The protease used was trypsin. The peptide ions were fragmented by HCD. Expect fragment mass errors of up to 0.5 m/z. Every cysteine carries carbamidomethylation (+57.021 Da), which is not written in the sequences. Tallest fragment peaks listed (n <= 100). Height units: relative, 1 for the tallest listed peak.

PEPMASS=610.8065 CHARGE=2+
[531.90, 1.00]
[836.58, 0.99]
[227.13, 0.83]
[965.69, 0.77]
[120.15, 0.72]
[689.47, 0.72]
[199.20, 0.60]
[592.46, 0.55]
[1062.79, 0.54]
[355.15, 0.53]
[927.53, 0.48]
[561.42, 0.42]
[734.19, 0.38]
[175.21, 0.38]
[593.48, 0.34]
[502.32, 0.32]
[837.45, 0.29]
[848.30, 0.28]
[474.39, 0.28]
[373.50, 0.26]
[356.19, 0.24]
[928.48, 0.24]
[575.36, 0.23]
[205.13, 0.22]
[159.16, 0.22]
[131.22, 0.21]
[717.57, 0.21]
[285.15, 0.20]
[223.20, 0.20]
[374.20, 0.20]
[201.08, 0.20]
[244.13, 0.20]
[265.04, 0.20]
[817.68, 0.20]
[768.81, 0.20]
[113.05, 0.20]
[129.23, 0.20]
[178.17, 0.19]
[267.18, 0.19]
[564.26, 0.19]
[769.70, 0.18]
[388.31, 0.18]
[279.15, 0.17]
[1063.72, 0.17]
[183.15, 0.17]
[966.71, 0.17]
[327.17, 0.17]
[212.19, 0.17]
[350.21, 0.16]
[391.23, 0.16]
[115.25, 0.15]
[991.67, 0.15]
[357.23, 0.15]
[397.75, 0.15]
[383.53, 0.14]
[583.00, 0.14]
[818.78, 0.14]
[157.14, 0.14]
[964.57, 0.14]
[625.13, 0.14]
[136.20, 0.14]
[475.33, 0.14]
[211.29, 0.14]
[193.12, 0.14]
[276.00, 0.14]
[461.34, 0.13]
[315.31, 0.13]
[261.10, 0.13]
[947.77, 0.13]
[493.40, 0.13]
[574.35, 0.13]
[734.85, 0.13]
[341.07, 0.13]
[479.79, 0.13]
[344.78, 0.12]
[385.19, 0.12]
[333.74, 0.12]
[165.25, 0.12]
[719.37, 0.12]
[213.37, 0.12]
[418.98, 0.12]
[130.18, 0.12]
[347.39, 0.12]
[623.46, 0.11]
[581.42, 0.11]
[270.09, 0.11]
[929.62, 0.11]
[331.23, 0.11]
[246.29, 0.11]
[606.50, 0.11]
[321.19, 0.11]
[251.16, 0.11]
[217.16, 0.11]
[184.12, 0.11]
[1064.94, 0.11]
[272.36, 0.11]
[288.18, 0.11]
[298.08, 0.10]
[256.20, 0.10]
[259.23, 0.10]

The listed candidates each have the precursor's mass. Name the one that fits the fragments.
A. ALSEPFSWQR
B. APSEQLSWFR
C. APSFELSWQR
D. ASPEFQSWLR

ASPEFQSWLR, choice D. Matched b and y ion counts: 4 for A, 8 for B, 8 for C and 15 for D.

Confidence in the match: 0.99
Explained peaks: y1 at 175.21, y2 at 288.18, y3 at 474.39, y4 at 561.42, y5 at 689.47, y6 at 836.58, y6++ at 418.98, y7 at 965.69, y8 at 1062.79, y8++ at 531.90, b3 at 256.20, b4 at 385.19, a2 at 131.22, immonium F at 120.15, y6 isotope at 837.45, y7 isotope at 966.71, y8 isotope at 1063.72